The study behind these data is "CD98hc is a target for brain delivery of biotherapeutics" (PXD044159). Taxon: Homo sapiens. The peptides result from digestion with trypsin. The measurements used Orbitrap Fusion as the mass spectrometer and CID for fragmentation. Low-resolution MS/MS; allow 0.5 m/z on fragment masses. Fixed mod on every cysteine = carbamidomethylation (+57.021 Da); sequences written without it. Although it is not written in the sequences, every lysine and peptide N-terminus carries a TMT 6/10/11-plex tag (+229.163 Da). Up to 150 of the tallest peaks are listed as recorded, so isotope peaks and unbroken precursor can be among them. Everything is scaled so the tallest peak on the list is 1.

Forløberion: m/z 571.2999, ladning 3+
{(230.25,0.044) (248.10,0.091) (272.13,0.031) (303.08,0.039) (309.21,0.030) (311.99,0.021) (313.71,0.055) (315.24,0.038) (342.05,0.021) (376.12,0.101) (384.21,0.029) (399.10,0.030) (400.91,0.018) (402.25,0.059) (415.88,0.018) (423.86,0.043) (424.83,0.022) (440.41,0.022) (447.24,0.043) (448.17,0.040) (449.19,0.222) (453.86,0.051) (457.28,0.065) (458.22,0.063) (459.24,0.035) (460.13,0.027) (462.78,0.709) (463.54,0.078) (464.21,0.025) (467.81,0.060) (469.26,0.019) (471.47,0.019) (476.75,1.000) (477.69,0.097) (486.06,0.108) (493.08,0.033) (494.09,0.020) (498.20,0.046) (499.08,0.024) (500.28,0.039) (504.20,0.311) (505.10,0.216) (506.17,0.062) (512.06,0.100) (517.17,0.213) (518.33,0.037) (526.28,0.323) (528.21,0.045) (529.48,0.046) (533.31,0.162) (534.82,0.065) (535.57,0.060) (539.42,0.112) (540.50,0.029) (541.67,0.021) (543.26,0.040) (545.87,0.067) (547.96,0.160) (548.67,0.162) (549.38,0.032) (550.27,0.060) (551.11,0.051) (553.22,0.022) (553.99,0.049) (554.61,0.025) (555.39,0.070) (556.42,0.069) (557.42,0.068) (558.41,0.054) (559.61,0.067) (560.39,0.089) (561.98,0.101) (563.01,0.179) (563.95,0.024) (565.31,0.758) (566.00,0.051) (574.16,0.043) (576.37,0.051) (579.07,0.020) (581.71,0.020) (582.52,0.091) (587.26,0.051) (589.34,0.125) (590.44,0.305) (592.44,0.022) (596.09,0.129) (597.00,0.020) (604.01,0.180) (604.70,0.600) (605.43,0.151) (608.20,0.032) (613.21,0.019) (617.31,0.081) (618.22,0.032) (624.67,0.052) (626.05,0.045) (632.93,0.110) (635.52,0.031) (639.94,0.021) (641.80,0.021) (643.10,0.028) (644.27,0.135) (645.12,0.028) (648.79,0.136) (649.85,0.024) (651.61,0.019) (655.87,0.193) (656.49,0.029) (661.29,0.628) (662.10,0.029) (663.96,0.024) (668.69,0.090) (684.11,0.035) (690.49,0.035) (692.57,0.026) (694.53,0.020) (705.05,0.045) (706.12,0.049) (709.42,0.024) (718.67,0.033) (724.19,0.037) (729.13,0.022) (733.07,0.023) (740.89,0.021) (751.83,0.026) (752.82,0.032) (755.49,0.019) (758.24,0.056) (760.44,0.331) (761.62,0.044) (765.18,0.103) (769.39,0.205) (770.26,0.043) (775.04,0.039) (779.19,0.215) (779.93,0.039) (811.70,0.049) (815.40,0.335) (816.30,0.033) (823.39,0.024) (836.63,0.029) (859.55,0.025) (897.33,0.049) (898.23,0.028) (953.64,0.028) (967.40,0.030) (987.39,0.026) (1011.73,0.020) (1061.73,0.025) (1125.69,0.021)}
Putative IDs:
- ANATGGGGHVQMVQR	near certain
Modified residues: only the fixed ones | Intensity explained: 37% | Cleavages seen: 8 of 14 | Protein: Polyunsaturated fatty acid 5-lipoxygenase (ALOX5, P09917) | Residues: 425-439 | Protein's organism: Homo sapiens | Neutral mass: 1710.878 Da | Order not fixed by the main ion series: A1-T4
Peak labels:
303.08: y2
376.12: y11(3+)
402.25: y3
449.19: y7(2+)
476.75: b9(2+)
526.28: b10(2+)
533.31: y4
565.31: precursor-H2O(3+)
587.26: b4
590.44: b11(2+)
644.27: b5 or y5-NH3
655.87: b12(2+)
661.29: y5
662.10: y5+i
760.44: y6
761.62: y6+i
769.39: b14(2+)
815.40: b8
816.30: b8+i